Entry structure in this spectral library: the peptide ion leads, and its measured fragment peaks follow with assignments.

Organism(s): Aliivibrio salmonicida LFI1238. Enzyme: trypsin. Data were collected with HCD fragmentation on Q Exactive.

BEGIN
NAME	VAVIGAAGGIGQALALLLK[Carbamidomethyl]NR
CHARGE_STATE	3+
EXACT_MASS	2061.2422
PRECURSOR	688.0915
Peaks
143.118 33 a2
147.113 9
155.081 7
159.092 7
169.097 7
171.113 100 b2
175.119 19 y1
183.113 8
185.128 8 internal-AL
185.165 27 internal-VI-28
186.087 10 internal-GQ
187.144 8
197.128 11
199.180 8
200.103 7 internal-QA
200.139 7
201.123 14
212.103 7
213.160 11 internal-VI
215.139 9
225.160 34
228.134 17 internal-GGI
229.118 7
242.150 18 internal-IGA
243.134 7
254.150 7
257.124 13 internal-GQA
268.165 7
270.108 9
270.181 71 b3
271.176 9
285.156 7 internal-GGIG
289.162 16 y2
299.171 21 internal-IGQ
313.187 8 internal-QAL
314.146 13
325.187 11
341.218 12 internal-AVIG
355.161 7
355.270 8
370.209 13 internal-IGQA
382.208 10
383.191 7
398.240 8
399.235 16
412.255 10
424.220 7
427.230 12
474.278 26 y3
484.250 7
587.362 32 y4
627.387 10 y11^2
700.446 35 y5
740.951 10 y14^2
741.453 11 y14^2+i
776.470 9 y15^2
813.531 34 y6
840.500 16 y17^2
884.567 52 y7
897.042 7 y18^2
997.652 39 y8
1068.689 38 y9
1196.750 11 y10
1253.769 52 y11
END
Conf.: 90%